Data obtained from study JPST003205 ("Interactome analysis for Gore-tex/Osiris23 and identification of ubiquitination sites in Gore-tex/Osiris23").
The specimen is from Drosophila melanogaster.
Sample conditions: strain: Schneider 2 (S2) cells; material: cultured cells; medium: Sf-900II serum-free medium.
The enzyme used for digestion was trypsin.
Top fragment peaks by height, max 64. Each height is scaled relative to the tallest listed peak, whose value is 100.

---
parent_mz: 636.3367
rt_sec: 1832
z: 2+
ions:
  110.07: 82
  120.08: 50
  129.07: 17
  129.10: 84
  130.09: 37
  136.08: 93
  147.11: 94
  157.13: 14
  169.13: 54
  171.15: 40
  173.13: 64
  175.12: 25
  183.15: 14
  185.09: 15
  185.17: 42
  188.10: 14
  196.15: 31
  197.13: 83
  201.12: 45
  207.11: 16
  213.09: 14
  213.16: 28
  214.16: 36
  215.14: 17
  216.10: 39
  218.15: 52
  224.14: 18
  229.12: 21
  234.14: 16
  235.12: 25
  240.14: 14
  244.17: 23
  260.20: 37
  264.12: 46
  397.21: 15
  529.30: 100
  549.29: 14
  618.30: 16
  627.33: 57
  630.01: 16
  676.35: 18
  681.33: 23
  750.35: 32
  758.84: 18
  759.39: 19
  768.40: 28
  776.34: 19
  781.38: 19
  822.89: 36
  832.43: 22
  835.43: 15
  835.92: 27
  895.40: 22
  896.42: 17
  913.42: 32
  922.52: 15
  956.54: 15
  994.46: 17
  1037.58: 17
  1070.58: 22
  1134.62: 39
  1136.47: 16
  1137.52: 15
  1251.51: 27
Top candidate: HPDADTLYVLK (0.99)
PTMs: none
Formula: C58H90N14O18
Calculated mass: 1270.6558 Da
Precursor mass error: +2.4 ppm
Intensity explained: 32%
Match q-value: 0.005
Observed mass: 1270.659 Da
Fragment annotation: 147.11 [y1], 136.08 [immonium Y], 129.10 [y1-H2O], 110.07 [immonium H], 627.33 [p-H2O^2], 1134.62 [y10], 260.20 [y2], 130.09 [y1-NH3], 750.35 [b7], 913.42 [b8], 235.12 [b2], 895.40 [b8-H2O], 994.46 [b9-H2O], 922.52 [y8]